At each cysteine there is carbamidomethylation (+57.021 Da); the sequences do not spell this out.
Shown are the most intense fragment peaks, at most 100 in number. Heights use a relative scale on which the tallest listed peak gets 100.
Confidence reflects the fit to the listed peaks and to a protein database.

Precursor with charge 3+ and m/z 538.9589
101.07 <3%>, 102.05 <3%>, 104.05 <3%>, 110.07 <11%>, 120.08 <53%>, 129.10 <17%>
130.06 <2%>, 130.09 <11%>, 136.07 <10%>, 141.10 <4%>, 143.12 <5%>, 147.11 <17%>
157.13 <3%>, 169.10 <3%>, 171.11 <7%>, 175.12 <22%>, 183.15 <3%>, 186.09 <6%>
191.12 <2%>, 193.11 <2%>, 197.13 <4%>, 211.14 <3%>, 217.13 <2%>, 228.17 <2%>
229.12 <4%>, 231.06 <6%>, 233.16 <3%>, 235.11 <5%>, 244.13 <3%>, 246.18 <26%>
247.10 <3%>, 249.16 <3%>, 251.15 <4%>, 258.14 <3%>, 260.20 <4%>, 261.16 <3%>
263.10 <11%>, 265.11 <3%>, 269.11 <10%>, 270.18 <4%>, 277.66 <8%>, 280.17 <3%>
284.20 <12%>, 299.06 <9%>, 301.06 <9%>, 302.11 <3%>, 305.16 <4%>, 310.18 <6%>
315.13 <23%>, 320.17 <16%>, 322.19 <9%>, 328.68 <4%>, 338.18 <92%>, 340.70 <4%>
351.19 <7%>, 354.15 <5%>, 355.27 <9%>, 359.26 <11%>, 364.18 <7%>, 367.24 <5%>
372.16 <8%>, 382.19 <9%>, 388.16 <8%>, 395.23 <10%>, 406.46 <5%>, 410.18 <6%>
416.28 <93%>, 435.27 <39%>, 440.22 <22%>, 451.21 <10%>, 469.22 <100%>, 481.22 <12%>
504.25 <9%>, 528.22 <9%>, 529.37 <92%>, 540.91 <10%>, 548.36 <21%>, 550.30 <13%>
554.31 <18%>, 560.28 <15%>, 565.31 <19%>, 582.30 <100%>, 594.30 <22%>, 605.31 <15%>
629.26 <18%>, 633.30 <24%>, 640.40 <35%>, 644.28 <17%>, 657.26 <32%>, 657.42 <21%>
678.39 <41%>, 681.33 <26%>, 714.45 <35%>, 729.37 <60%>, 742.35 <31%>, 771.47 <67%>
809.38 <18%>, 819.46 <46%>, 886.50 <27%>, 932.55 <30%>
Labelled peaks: 101.07 immonium Q | 104.05 immonium M | 110.07 immonium H | 120.08 immonium F | 129.10 y1-H2O | 130.09 y1-NH3 | 143.12 int(LG-CO) | 147.11 y1 | 171.11 int(LG) | 186.09 int(GQ) | 228.17 y2-H2O | 233.16 int(LF-CO) | 235.11 int(FD-CO) | 246.18 y2 | 251.15 int(LH) | 261.16 int(LF) | 263.10 int(FD) | 269.11 int(HM) | 270.18 int(GLV) | 284.20 int(LGL) | 320.17 b3-H2O | 338.18 b3 | 359.26 y3 | 382.19 int(LHM) | 416.28 y4 | 469.22 b4 | 529.37 y5 | 554.31 a5 | 565.31 y11-NH3++ | 582.30 b5 | 640.40 y6-NH3 | 657.42 y6 | 714.45 y7 | 729.37 b6 | 771.47 y8 | 886.50 y9
Sequence: SLHMLFDGGQLGLVK (prob. 99%)
Molecular formula: C73H119N19O20S; Calculated monoisotopic mass: 1613.8599 Da; Precursor error: -3.1 ppm; Matched intensity: 58%; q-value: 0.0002; Precursor neutral mass: 1613.855 Da; Order not shown by the fragments: S1-H3

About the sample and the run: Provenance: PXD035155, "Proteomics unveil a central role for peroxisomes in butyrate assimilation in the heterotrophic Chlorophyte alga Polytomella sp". The biological source of the sample is Polytomella sp. SAG 198.80. Digestion was done with trypsin. The mass spectrometer was Q Exactive HF.